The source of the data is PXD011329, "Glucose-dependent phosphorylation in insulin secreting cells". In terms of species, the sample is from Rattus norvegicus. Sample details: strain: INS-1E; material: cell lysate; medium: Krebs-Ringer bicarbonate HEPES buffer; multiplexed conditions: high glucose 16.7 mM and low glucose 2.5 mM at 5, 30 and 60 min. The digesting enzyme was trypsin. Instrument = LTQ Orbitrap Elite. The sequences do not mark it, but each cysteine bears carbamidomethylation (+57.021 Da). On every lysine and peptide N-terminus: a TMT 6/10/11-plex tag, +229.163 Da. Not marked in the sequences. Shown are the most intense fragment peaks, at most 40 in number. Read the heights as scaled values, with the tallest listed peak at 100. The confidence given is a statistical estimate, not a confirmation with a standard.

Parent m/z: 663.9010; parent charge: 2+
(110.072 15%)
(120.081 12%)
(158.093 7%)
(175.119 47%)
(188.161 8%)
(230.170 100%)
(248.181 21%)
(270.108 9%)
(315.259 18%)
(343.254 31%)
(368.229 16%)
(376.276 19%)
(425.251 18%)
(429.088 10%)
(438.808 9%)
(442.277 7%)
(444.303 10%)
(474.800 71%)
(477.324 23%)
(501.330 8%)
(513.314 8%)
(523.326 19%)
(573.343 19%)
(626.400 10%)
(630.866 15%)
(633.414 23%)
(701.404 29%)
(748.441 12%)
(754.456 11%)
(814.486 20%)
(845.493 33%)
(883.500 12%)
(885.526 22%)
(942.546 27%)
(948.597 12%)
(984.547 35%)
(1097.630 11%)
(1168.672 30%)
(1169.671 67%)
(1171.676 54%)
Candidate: LTEQLAGPLR (prob. 0.99)
PTMs: only the fixed ones | Calculated mass: 1325.7870 Da | Explained intensity: 48% | Measured neutral mass: 1325.787 Da
Peak identities:
175.119,y1 +R
442.277,y4 +GPL
513.314,y5 +A
626.400,y6 +L
754.456,y7 +Q
883.500,y8 +E
984.547,y9 +T
343.254,b1 +L
444.303,b2 +T
573.343,b3 +E
701.404,b4 +Q
814.486,b5 +L
885.526,b6 +A
942.546,b7 +G
158.093,y1-NH3
368.229,y3-NH3
425.251,y4-NH3
315.259,a1
230.170,tag ion